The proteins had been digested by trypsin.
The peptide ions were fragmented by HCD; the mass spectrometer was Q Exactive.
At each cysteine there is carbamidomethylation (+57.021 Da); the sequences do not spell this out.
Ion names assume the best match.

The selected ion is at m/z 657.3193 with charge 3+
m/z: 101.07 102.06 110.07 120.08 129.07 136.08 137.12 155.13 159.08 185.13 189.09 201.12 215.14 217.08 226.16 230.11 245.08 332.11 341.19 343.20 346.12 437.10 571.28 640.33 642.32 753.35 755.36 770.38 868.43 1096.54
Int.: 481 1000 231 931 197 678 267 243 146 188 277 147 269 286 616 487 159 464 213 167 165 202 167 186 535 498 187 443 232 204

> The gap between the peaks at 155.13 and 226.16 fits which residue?
The spacing of 71.03 matches alanine (A), whose residue mass is 71.04.

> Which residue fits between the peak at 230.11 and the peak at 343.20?
The match is leucine or isoleucine (L/I): gap 113.09, residue mass 113.08.

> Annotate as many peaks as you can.
155.13 y1, 226.16 y2, 341.19 y3, 571.28 y5, 642.32 y6, 770.38 y7, 230.11 b2, 343.20 b3, 137.12 y1-H2O, 753.35 y7-NH3, 346.12 int TED, 101.07 imm Q, 102.06 imm E

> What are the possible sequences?
TQLEELEDELQATEDAK[+8.0142]
ID confidence: almost certain

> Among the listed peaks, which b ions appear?
b2 and b3.

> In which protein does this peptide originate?
Myosin-10 (MYH10, P35580, Homo sapiens), residues 1546 to 1562 (shared; other genes: 2).

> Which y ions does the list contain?
y1, y2, y3, y5, y6 and y7.

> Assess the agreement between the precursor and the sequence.
Error in ppm: +5.4 (calculated m/z 657.3158).